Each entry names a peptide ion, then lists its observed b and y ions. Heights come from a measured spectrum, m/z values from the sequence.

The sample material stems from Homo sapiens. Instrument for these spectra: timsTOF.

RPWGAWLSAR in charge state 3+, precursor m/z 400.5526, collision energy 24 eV
333.188	1000 "y3"
446.272	769 "y4"
497.262	486 "b4"
568.299	328 "b5"
632.352	232 "y5"
754.378	288 "b6"

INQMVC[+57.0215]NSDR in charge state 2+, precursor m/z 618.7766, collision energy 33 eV
356.193	1000 "b3"
377.178	387 "y3"
487.233	218 "b4"
586.302	296 "b5"
651.252	556 "y5"
750.320	937 "y6"
860.375	289 "b7"
881.360	866 "y7"
1009.419	521 "y8"
1123.462	197 "y9"

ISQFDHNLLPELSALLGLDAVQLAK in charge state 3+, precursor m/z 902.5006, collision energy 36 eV
331.234	330 "y3"
459.293	521 "y4"
629.398	289 "y6"
647.825	500 "b11^2+"
704.367	273 "b12^2+"
744.425	428 "y7"
747.883	613 "b13^2+"
783.402	1000 "b14^2+"
819.477	366 "y16^2+"
839.944	634 "b15^2+"
857.509	283 "y8"
896.486	433 "b16^2+"
914.531	840 "y9"
924.996	479 "b17^2+"
932.561	232 "y18^2+"
1027.615	253 "y10"
1068.547	546 "b9"
1124.105	320 "b21^2+"
1211.736	155 "y12"

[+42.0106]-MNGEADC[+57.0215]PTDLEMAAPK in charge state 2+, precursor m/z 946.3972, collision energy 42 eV
315.203	953 "y3"
345.123	827 "b3"
386.240	504 "y4"
474.165	740 "b4"
517.280	1000 "y5"
545.202	291 "b5"
646.323	346 "y6"
660.229	441 "b6"
759.407	771 "y7"
820.260	402 "b7"
975.482	449 "y9"
1072.534	937 "y10"
1232.565	276 "y11"
1246.471	244 "b11"
1347.592	181 "y12"
1418.629	512 "y13"
1577.592	244 "b14"

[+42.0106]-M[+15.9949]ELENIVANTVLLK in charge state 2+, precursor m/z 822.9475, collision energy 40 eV
319.096	664 "b2"
373.281	442 "y3"
432.180	575 "b3"
472.349	628 "y4"
573.397	389 "y5"
758.477	1000 "y7"
788.349	336 "b6"
857.545	628 "y8"
887.418	451 "b7"
970.630	442 "y9"
1084.672	381 "y10"
1213.715	566 "y11"
1455.842	504 "y13"

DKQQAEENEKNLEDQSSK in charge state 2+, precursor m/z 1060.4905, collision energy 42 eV
449.235	917 "y4"
564.262	952 "y5"
693.305	440 "y6"
700.326	1000 "b6"
1420.655	476 "y12"

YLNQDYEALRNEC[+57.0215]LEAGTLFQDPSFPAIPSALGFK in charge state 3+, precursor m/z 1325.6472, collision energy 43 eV
351.203	254 "y3"
464.287	246 "y4"
634.283	530 "b5"
666.372	589 "y13^2+"
719.409	694 "y7"
797.346	231 "b6"
832.493	239 "y8"
861.448	552 "y16^2+"
956.431	470 "b15^2+"
991.949	813 "b16^2+"
1000.583	1000 "y10"
1032.544	403 "y20^2+"
1110.510	425 "b9"
1127.526	388 "b19^2+"
1201.060	589 "b20^2+"
1234.683	396 "y12"
1265.089	388 "b21^2+"
1322.603	679 "b22^2+"
1331.736	649 "y13"
1380.654	381 "b11"
1446.763	425 "y14"
1488.179	500 "b25^2+"
1628.766	388 "b28^2+"

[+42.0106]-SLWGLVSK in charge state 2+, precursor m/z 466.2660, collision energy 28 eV
234.145	156 "y2"
333.213	163 "y3"
429.213	97 "b3"
446.297	161 "y4"
486.235	79 "b4"
503.319	1000 "y5"
689.398	545 "y6"
802.482	152 "y7"

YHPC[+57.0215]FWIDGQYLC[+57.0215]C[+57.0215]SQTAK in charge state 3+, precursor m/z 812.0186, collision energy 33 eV
301.130	235 "b2"
319.198	192 "y3"
347.663	176 "y6^2+"
427.678	303 "y7^2+"
446.184	362 "b6^2+"
447.256	208 "y4"
484.220	373 "y8^2+"
502.726	378 "b7^2+"
534.288	300 "y5"
558.213	124 "b4"
560.239	227 "b8^2+"
565.752	322 "y9^2+"
588.750	243 "b9^2+"
629.781	349 "y10^2+"
652.779	351 "b10^2+"
658.292	249 "y11^2+"
694.319	543 "y6"
705.281	116 "b5"
715.806	278 "y12^2+"
734.311	168 "b11^2+"
772.348	254 "y13^2+"
790.853	384 "b12^2+"
854.349	1000 "y7"
865.387	260 "y14^2+"
870.869	322 "b13^2+"
891.361	440 "b6"
967.434	514 "y8"
994.400	338 "b15^2+"
1004.445	146 "b7"
1058.429	227 "b16^2+"
1067.463	268 "y17^2+"
1108.953	313 "b17^2+"
1119.472	105 "b8"
1130.497	254 "y9"
1144.472	114 "b18^2+"
1176.493	159 "b9"
1258.555	119 "y10"
1304.552	138 "b10"
1315.577	127 "y11"
1467.615	100 "b11"
1543.688	119 "y13"
1580.699	105 "b12"

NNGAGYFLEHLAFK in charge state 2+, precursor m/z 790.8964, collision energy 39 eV
229.093	440 "b2"
286.115	593 "b3"
294.181	349 "y2"
357.152	607 "b4"
365.218	1000 "y3"
414.173	193 "b5"
478.302	651 "y4"
577.237	604 "b6"
615.361	411 "y5"
724.305	251 "b7"
744.404	316 "y6"
837.389	153 "b8"
857.488	611 "y7"
966.432	251 "b9"
1004.556	742 "y8"
1103.490	156 "b10"
1167.620	280 "y9"
1216.575	415 "b11"
1224.641	455 "y10"
1287.612	116 "b12"
1295.678	185 "y11"
1352.700	262 "y12"
1434.680	229 "b13"